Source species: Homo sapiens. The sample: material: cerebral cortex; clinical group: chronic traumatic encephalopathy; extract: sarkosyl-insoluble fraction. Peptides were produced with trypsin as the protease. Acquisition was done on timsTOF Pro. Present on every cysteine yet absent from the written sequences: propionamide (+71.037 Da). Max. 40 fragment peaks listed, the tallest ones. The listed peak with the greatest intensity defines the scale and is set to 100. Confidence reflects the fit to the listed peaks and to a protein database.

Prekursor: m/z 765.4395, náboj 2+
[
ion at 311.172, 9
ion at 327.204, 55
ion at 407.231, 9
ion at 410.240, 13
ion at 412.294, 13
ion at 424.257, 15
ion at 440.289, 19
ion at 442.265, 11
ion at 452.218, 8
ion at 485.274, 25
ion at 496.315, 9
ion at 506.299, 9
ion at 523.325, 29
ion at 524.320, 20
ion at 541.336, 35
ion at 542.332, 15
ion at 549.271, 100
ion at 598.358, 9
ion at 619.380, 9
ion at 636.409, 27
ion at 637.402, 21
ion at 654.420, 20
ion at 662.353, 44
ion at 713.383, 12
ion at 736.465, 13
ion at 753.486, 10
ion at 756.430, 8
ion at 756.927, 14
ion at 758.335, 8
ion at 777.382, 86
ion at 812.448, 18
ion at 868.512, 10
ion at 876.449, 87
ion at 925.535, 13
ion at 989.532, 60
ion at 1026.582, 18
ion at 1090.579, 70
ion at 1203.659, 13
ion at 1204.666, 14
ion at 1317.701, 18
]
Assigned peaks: 452.218: y4, 549.271: y5, 662.353: y6, 777.382: y7, 876.449: y8, 989.532: y9, 1090.579: y10, 1203.659: y11, 1317.701: y12, 327.204: b3, 440.289: b4, 541.336: b5, 654.420: b6, 753.486: b7, 868.512: b8, 485.274: y5-CH4SO, 598.358: y6-CH4SO, 713.383: y7-CH4SO, 812.448: y8-CH4SO, 925.535: y9-CH4SO, 1026.582: y10-CH4SO, 523.325: b5-H2O, 636.409: b6-H2O, 736.465: b7-NH3, 412.294: a4, 756.430: precursor-H2O^2+, 756.927: precursor-NH3^2+, 442.265: internal LNLT, 1204.666: y11 13C
Rank 1: VLNLTLVDLPGM(+15.99)TK
How sure: 80%
Runners-up: VLNLTLVDLP(+15.99)GMTK [20%]
Source protein: Dynamin-1 (DNM1, Q05193) | Protein's organism: Homo sapiens